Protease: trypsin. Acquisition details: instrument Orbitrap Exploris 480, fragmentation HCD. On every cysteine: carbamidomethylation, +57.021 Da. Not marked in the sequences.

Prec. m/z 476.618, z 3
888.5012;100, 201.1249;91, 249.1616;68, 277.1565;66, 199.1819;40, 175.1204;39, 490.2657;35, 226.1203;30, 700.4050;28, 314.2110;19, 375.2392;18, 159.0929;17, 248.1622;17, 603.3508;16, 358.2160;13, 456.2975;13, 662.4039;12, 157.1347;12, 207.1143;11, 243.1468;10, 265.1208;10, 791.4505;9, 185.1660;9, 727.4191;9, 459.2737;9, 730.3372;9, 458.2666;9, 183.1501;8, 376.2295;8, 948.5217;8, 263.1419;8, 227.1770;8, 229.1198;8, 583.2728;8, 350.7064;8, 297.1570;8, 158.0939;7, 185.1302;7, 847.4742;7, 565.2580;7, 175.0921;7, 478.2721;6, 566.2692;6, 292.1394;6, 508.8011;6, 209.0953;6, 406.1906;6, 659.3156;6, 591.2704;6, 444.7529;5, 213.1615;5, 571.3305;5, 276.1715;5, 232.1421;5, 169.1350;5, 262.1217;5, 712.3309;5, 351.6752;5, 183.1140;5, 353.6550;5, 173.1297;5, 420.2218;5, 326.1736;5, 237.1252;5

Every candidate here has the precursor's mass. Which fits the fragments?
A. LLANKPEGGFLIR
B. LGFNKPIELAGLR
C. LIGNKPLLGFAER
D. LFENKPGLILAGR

A fits best. Series b and y, matched ions: 7 for A, 1 for B, 2 for C and 2 for D.

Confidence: 0.99
Peak identities: y1-NH3 at 158.0939; y1 at 175.1204; a2 at 199.1819; b2 at 227.1770; internal GGF at 262.1217; y8++ at 444.7529; y9++ at 508.8011; y6 at 662.4039; y7 at 791.4505; y8 at 888.5012
Probable co-eluting peptide: LCAHTFPLDVTR, charge 3, m/z 477.25; its peaks: y3 at 375.2392; y4 at 490.2657; b5 at 583.2728; y5 at 603.3508; y6 at 700.4050; b6 at 730.3372; y7 at 847.4742; y8 at 948.5217